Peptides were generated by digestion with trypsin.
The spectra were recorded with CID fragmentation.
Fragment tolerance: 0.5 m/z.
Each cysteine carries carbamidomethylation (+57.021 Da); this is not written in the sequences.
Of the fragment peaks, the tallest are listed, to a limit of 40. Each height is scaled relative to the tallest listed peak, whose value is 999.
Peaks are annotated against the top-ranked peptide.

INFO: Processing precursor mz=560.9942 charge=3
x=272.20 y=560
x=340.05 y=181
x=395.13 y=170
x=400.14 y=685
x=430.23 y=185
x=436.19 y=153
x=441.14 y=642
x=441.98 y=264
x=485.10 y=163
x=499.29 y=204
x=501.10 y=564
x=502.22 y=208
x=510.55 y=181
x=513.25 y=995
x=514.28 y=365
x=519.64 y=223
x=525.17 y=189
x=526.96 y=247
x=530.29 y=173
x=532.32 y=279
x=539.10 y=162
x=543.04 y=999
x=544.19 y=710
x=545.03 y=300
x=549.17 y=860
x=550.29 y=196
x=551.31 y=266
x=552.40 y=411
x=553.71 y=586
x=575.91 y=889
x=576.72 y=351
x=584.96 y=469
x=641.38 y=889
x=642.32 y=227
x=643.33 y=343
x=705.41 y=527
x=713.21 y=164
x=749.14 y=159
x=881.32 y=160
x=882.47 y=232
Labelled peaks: 272.20: y2 | 400.14: y3 | 513.25: y4 | 713.21: y6 | 749.14: y13++ | 395.13: b4 | 881.32: b8 | 441.14: b8++ | 485.10: b9++ | 584.96: b11++ | 641.38: b12++ | 705.41: b13++ | 575.91: b11-H2O++ | 514.28: y4 M+1
Potential peptides:
1. SPPLPYLLSSLLQPR 99%
Modified residues: none
Calculated monoisotopic mass: 1679.9610 Da
Precursor mass error: -0.2 ppm
Intensity explained: 44%
Bonds covered: 7 of 14
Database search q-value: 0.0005
Precursor neutral mass: 1679.961 Da
Order taken from the database: S1-P2, P3-L4, P5-L8, S10-L11, P14-R15